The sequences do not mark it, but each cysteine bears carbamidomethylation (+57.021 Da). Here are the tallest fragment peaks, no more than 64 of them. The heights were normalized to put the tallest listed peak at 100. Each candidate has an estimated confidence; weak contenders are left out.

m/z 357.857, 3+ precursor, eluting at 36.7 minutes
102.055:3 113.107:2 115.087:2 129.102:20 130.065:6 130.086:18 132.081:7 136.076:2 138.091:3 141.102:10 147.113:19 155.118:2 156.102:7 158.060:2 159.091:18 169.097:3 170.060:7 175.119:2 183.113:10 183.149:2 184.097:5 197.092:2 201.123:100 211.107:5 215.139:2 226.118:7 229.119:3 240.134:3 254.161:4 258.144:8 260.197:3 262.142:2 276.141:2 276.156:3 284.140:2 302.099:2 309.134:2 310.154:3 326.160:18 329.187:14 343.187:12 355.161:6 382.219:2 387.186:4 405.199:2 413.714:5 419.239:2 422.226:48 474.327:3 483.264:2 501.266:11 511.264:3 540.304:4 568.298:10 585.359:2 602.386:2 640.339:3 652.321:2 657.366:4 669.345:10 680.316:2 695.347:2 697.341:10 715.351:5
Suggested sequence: DLWRPQEK [99%]
Molecular formula: C48H74N14O14
Cleavages seen: 5 of 7
Annotation:
ion	m/z
a2	201.123
y6^2	422.226
y1-H2O	129.102
y1	147.113
y1-NH3	130.086
immonium W	159.091
y5^2	329.187
int WR	343.187
y4	501.266
int WRPQ	568.298
y2-H2O	258.144
int PQ	226.118
int PQE	355.161
b2-H2O	211.107
y6-NH3^2	413.714
y5	657.366
y3-NH3	387.186
int RP	254.161
y2	276.156
immonium E	102.055
b2	229.119
int RPQE	511.264
y5-NH3	640.339
int RPQ	382.219

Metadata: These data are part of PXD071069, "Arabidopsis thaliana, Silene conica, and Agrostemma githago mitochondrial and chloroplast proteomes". The study asks how loss of mitochondrial tRNA and ribosomal protein genes has reshaped the mitochondrial translation machinery, by comparing proteomes of purified mitochondria, purified chloroplasts and total leaf tissue across flowering plants with different mitochondrial gene content. Two biological replicates were taken per species and sample type. This subset holds the Arabidopsis thaliana purified chloroplast replicates. Conditions of this sample: organism: Arabidopsis thaliana; strain: Col-0; material: purified chloroplasts from rosette leaves; time: about 9 weeks after sowing; medium: potting mix, short day (10 h light); extract: PreOmics iST lysis, S-trap tryptic digest. The protein sample was treated with trypsin for digestion. The fragmentation method was HCD, and the measurements were made on Q Exactive HF.